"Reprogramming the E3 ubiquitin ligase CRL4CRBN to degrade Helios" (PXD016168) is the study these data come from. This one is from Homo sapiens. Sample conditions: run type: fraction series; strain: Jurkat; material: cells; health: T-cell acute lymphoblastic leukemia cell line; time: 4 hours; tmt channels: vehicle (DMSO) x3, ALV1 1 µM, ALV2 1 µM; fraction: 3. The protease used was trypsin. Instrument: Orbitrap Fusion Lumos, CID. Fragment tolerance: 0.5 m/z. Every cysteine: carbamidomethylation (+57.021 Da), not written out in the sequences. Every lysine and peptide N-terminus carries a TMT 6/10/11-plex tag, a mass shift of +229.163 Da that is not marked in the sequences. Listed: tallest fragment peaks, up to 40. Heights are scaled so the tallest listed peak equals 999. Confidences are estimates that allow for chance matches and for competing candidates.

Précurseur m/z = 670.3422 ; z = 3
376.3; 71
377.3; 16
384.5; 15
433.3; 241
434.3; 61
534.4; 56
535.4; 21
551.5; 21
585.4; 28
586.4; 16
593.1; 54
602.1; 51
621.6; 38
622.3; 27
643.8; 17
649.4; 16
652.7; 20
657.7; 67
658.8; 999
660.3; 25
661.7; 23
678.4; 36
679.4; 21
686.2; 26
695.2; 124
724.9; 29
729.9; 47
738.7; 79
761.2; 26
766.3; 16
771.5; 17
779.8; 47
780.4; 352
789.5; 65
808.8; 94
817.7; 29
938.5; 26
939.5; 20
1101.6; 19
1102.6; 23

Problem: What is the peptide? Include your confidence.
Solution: YLTDSEYTEGSTGK
Posterior probability: 99%

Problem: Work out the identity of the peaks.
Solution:
y1: 376.3
y1 M+1: 377.3
y2: 433.3
y2 M+1: 434.3
y3: 534.4
y3 M+1: 535.4
b7^2: 551.5
y5-18: 660.3
y5: 678.4
b10^2: 695.2
y6-18: 789.5
y13^2 or b13-18^2: 808.8
b6: 938.5
b7: 1101.6

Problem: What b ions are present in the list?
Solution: b6, b7 and b10.

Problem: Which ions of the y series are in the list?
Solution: y1, y2, y3 and y5.

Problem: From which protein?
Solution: Transient receptor potential cation channel subfamily V member 2 (TRPV2, Q9Y5S1), residues 104 to 117.

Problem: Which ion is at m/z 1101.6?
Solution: m/z 1101.6: b7, the first 7 residues (YLTDSEY), charge 1+.